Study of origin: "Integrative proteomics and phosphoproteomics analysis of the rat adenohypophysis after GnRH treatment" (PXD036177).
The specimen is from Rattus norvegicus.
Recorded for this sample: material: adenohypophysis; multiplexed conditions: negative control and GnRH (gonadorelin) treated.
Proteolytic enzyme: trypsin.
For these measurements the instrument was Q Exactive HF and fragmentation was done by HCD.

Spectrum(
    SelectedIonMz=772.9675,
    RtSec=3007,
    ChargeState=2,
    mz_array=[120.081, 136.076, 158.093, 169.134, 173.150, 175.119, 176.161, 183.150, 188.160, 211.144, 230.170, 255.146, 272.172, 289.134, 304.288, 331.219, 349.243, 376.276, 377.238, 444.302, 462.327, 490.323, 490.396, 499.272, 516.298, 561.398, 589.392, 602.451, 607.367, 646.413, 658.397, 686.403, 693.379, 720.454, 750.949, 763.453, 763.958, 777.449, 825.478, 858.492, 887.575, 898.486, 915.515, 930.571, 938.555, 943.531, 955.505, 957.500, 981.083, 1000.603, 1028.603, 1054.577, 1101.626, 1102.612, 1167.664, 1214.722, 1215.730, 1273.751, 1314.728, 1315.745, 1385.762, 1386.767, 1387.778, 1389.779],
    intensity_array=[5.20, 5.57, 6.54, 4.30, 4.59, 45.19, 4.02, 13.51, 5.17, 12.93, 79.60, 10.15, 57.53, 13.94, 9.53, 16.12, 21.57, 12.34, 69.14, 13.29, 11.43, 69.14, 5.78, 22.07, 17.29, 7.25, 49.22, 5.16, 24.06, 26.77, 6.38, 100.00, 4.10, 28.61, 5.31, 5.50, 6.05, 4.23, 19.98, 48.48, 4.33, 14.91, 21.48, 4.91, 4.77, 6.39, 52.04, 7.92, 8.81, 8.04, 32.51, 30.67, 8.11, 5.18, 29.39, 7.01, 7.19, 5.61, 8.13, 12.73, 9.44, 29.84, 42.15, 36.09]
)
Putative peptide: (tmt)-TLYIPILTEPR, probability 0.99
Modified residues: a TMT 6/10/11-plex tag on the N-terminus
Molecular formula: C70[13C]4H122N15[15N]O19
Precursor error: +1.8 ppm
Intensity explained: 27%
Cleavages seen: 7 of 10
Protein: LysM and putative peptidoglycan-binding domain-containing protein 1 (Lysmd1, Q5HZA4)
Position in protein: 81-91
Organism: Rattus norvegicus
Stretches of unproven order: P5-I6, L7-E9
Peak identities: 175.119 [y1], 272.172 [y2], 825.478 [y7], 938.555 [y8], 1101.626 [y9], 1214.722 [y10], 331.219 [b1], 444.302 [b2], 607.367 [b3], 720.454 [b4], 930.571 [b6], 1273.751 [b9], 158.093 [y1-NH3], 255.146 [y2-NH3], 763.958 [prec-H2O++], 136.076 [Imm-Y], 230.170 [whole tag], 1215.730 [y10 isotope]